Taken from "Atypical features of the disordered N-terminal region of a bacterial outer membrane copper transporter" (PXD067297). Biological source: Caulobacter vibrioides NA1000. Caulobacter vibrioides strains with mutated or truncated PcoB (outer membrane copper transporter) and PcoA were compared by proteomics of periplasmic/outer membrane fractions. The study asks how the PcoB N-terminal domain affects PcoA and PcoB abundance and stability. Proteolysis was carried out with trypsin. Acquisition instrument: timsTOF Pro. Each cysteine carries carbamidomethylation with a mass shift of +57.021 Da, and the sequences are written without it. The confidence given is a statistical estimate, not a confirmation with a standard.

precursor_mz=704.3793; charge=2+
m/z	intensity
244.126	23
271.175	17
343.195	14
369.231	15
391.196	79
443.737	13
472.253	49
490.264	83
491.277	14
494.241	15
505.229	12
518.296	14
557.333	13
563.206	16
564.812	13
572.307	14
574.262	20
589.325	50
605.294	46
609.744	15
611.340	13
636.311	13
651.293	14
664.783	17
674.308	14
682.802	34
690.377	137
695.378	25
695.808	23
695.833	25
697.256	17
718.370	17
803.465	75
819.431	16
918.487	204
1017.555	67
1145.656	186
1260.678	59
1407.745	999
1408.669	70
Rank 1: FDKVDLTAETIR
Chance of being right: 0.99
Also possible: none
Intensity explained: 84%
Cleavages seen: 8 of 11
Species: Caulobacter vibrioides
Precursor neutral mass: 1406.744 Da
What each peak is:
244.126	23	unknown
271.175	17	y(2)-NH3
343.195	14	int DKV
369.231	15	unknown
391.196	79	b(3)
443.737	13	unknown
472.253	49	b(4)-H2O
490.264	83	b(4)
491.277	14	unknown
494.241	15	unknown
505.229	12	unknown
518.296	14	y(4)
557.333	13	unknown
563.206	16	unknown
564.812	13	y(10)-NH3^2
572.307	14	y(5)-NH3
574.262	20	unknown
589.325	50	y(5)
605.294	46	b(5)
609.744	15	unknown
611.340	13	unknown
636.311	13	unknown
651.293	14	unknown
664.783	17	unknown
674.308	14	unknown
682.802	34	unknown
690.377	137	y(6)
695.378	25	precursor-H2O^2
695.808	23	unknown
695.833	25	unknown
697.256	17	unknown
718.370	17	b(6)
803.465	75	y(7)
819.431	16	b(7)
918.487	204	y(8)
1017.555	67	y(9)
1145.656	186	y(10)
1260.678	59	y(11)
1407.745	999	precursor
1408.669	70	unknown